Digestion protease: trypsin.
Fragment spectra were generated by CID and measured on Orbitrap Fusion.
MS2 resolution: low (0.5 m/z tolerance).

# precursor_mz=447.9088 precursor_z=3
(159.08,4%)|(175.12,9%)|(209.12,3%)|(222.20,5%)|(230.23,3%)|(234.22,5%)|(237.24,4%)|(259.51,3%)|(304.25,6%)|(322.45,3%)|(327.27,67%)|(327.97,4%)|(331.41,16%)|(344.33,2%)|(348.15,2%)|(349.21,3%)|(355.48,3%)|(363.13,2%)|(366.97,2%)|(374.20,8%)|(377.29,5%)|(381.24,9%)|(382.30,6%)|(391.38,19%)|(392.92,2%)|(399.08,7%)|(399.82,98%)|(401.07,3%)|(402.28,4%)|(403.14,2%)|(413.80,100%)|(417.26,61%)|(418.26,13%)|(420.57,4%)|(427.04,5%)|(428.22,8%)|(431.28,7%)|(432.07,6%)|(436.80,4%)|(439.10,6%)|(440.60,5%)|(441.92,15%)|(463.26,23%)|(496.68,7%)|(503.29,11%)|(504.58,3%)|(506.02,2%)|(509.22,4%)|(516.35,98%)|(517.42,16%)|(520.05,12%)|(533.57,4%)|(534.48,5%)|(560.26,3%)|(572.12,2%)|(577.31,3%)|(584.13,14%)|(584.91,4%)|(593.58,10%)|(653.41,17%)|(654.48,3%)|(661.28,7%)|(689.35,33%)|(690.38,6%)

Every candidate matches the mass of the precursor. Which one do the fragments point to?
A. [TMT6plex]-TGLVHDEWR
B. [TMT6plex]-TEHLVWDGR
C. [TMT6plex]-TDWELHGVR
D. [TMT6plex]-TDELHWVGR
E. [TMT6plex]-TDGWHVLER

E
How many b and y ions match? 5 for A, 7 for B, 7 for C, 8 for D and 16 for E.

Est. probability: 0.99
Annotated peaks:
- y1, 175.12
- y2, 304.25
- y3, 417.26
- y4, 516.35
- y5, 653.41
- y5²⁺, 327.27
- b3, 503.29
- b4, 689.35
- b5²⁺, 413.80
- b6²⁺, 463.26
- b7²⁺, 520.05
- b8²⁺, 584.13
- b2-H2O, 428.22
- prec-H2O³⁺, 441.92
- Imm-W, 159.08
- y4 M+1, 517.42
- y5 M+1, 654.48
- b4 M+1, 690.38